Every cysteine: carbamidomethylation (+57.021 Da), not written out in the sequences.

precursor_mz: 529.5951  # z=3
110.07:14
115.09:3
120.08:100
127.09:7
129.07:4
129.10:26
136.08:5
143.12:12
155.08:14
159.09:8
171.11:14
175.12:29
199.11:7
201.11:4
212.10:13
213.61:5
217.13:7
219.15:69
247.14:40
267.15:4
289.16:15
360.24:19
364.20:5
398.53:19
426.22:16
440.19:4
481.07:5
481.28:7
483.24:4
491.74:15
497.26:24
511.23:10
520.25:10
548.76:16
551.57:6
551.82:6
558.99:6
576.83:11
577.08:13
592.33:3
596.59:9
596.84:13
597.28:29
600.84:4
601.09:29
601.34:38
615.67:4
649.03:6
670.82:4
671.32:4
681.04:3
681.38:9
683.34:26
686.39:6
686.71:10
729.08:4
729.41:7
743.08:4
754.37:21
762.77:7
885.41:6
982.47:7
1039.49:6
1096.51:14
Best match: FVFPGGPMAWAHGGR
Estimated confidence: 99%
Molecular formula: C75H103N21O16S; Mass error: +1.4 ppm; Bonds covered: 12 of 14; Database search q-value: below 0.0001; Measured neutral mass: 1585.763 Da; Order not fixed by the main ion series: F1-V2
Fragment assignments:
y1 175.12
y3 289.16
y4 426.22
y4^2+ 213.61
y5 497.26
y6 683.34
y7 754.37
y8 885.41
y9 982.47
y9^2+ 491.74
y10 1039.49
y10^2+ 520.25
y11 1096.51
y11^2+ 548.76
y12^2+ 597.28
y12^3+ 398.53
y13^2+ 670.82
b2 247.14
a2 219.15
internal PG-28 127.09
internal PG 155.08
internal PGG 212.10
internal PGGPM 440.19
internal PGGPMA 511.23
immonium H 110.07
immonium F 120.08
immonium W 159.09
y13^2+ M+1 671.32

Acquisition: organism=Myxococcus xanthus DK 1622. The sample: strain: DK1622 derivative. The digestion used trypsin. MS instrument: Q Exactive.